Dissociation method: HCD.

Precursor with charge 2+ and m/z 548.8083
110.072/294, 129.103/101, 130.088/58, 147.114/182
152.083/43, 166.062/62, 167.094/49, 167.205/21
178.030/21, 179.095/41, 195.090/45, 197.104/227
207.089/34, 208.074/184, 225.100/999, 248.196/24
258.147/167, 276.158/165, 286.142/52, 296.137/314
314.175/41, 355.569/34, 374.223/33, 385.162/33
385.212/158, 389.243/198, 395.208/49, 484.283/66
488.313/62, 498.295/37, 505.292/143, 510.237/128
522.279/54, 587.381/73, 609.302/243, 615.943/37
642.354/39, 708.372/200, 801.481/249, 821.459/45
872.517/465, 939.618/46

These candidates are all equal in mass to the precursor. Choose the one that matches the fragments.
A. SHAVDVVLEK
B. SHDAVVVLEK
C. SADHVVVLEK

A fits best.

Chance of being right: 99%
Interpreted peaks: 110.072 is imm(H), 129.103 is y1-H2O, 130.088 is y1-NH3, 147.114 is y1, 197.104 is a2, 207.089 is b2-H2O, 225.100 is b2, 258.147 is y2-H2O, 276.158 is y2, 286.142 is int(AVD), 296.137 is b3, 314.175 is int(VDV), 385.212 is int(AVDV), 389.243 is y3, 395.208 is b4, 488.313 is y4, 505.292 is y9^2+, 510.237 is b5, 587.381 is y5, 609.302 is b6, 708.372 is b7, 801.481 is y7, 821.459 is b8, 872.517 is y8